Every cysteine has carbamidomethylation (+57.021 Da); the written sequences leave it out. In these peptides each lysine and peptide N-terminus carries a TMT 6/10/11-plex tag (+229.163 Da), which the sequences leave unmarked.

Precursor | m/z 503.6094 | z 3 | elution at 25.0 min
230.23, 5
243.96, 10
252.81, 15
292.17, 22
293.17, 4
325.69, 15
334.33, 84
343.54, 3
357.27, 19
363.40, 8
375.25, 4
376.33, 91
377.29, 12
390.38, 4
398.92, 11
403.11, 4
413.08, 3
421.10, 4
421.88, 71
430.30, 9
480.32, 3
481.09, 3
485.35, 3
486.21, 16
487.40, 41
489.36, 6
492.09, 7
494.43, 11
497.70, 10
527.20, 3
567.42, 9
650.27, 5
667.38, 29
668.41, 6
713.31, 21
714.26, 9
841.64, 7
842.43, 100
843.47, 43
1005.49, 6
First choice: EAPWEYQK (confidence 99%)
PTMs: only the fixed ones | Elemental formula: C65[13C]8H107N13[15N]2O19 | Precursor mass error: -0.9 ppm | Matched intensity: 77% | Cleavages seen: 6 of 7 | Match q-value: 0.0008 | Protein match: ATP-binding cassette sub-family C member 4 (ABCC4, O15439) | Species: Homo sapiens | Measured neutral mass: 1507.806 Da
Assigned peaks:
230.23, 5 ?
243.96, 10 ?
252.81, 15 y2^2
292.17, 22 ?
293.17, 4 ?
325.69, 15 ?
334.33, 84 y3^2
343.54, 3 ?
357.27, 19 b4^2
363.40, 8 ?
375.25, 4 ?
376.33, 91 y1
377.29, 12 y1 M+1
390.38, 4 ?
398.92, 11 y4^2
403.11, 4 ?
413.08, 3 ?
421.10, 4 ?
421.88, 71 b5^2
430.30, 9 b2
480.32, 3 ?
481.09, 3 ?
485.35, 3 ?
486.21, 16 ?
487.40, 41 ?
489.36, 6 ?
492.09, 7 ?
494.43, 11 b6-18^2
497.70, 10 precursor-18^3
527.20, 3 b3
567.42, 9 b7^2
650.27, 5 y3-17
667.38, 29 y3
668.41, 6 y3 M+1
713.31, 21 b4
714.26, 9 b4 M+1
841.64, 7 ?
842.43, 100 b5
843.47, 43 b5 M+1
1005.49, 6 b6

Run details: Organism(s): Homo sapiens. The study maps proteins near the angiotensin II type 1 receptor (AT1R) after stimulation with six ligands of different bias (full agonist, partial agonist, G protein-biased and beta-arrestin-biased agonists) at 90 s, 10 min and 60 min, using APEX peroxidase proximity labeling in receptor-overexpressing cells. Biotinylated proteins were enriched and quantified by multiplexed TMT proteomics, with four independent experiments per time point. Experimental condition: material: cells (streptavidin-enriched proximity-labeled proteins); genotype: doxycycline-inducible AT1R-APEX overexpression; extract: biotin-streptavidin enrichment; method: TMT multiplexed labeling, Orbitrap. Protease for the digest: trypsin. Fragmentation by CID. The fragment scans are low resolution (about ±0.5 m/z).